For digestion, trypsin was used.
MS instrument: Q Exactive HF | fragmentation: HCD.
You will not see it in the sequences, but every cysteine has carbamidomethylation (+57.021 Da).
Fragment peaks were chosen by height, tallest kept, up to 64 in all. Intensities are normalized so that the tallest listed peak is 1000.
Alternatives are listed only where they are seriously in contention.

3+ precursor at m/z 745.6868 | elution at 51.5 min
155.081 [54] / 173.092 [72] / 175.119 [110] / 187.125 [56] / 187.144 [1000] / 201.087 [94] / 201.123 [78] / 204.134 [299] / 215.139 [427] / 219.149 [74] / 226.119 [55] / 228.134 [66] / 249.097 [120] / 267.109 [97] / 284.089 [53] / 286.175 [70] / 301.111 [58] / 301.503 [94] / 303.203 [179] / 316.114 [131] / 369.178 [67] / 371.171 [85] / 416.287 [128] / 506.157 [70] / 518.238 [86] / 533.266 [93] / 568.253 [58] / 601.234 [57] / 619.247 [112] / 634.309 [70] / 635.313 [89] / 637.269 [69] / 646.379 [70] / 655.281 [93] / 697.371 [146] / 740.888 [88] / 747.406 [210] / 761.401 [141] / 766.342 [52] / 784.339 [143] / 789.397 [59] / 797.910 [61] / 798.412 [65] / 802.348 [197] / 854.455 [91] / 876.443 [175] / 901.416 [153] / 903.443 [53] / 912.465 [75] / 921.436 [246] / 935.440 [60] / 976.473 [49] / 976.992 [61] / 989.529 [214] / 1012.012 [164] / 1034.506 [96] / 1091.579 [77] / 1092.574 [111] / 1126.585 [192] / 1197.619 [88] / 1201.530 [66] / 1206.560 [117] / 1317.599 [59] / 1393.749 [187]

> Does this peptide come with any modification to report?
No reportable modification.

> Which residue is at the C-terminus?
Residue: lysine (K).

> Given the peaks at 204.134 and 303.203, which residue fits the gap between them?
The residue matching the gap of 99.069 is valine (V), residue mass 99.068.

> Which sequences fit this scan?
EHPGFSFVQGDICDTELVGK - 99%

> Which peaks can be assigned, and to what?
y_2 (204.134); y_3 (303.203); y_4 (416.287); y_6 (646.379); y_7 (761.401); y_8 (921.436); y_9 (1034.506); y_11 (1206.560); b_2 (267.109); b_5 (568.253); b_6 (655.281); b_7 (802.348); b_8 (901.416); b_11 (1201.530); y_3-NH3 (286.175); y_12-NH3 (1317.599); y_18-NH3++ (976.473); b_2-H2O (249.097); b_6-H2O (637.269); b_7-H2O (784.339); int CDTE (506.157)

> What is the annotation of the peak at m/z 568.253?
m/z 568.253: b_5, the first 5 residues (EHPGF), charge 1+.

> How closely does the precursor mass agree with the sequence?
Since the calculated m/z is 745.6844, the error works out to +3.2 ppm.

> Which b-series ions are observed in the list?
b2, b5, b6, b7, b8 and b11.